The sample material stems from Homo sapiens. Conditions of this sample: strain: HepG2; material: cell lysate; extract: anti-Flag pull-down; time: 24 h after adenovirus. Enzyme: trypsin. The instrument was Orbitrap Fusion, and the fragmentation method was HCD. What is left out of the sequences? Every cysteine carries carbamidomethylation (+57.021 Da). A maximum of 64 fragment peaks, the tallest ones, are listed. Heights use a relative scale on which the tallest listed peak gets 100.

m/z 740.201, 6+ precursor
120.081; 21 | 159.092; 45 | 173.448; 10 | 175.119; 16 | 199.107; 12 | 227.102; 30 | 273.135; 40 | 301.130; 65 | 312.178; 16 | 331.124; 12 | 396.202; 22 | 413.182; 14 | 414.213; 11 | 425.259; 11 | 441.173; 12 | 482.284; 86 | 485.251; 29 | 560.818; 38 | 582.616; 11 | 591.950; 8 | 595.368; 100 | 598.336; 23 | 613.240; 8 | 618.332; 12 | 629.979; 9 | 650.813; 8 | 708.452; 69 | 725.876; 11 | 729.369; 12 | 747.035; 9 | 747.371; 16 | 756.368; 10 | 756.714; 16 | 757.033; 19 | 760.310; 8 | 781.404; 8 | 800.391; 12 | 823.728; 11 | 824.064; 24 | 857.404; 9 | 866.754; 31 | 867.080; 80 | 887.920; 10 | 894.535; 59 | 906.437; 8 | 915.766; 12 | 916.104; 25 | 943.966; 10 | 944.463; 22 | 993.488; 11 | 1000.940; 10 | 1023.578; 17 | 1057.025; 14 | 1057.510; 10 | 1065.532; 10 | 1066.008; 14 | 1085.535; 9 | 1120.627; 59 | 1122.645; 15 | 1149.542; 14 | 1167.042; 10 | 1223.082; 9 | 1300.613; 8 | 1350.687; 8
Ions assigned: 595.37 y5 | 482.28 y4 | 708.45 y6 | 301.13 b2 | 894.54 y7 | 1120.63 y9 | 159.09 immonium W | 273.14 a2 | 560.82 y9^2 | 866.75 b23^3 | 227.10 int(PE) | 485.25 b4 | 916.10 b24^3 isotope | 824.06 b22^3 isotope | 598.34 b5 | 396.20 b3-H2O | 944.46 b16^2 isotope | 120.08 immonium F | 1023.58 y8 | 312.18 y2 | 175.12 y1 | 413.18 int(PEW) | 331.12 int(TGGD) | 915.77 b24^3 | 199.11 int(PE-CO) | 729.37 b6 | 618.33 b11^2 | 414.21 b3 | 993.49 b17^2 | 725.88 y13^2 | 425.26 y3 | 823.73 b22^3 | 756.37 b20^3 | 1065.53 b19^2 | 943.97 b16^2 | 1085.54 y19^2 | 591.95 b15^3
Proposed sequence: HYIAIMAAARHQCSYLVGSHMAEFLQTGGDPEWLLGLHR
Confidence: 99%
Mods: only the fixed ones
Molecular formula: C198H299N57O54S3
Calculated mass: 4435.1565 Da
Share of listed intensity explained: 74%
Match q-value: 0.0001
Protein match: Sestrin-2 (SESN2, P58004)
Protein positions: 113-151
Order not shown by the fragments: H1-Y2, A7-H11, Q12-Y15, G18-S19, M21-A22, L25-Q26, T27-D30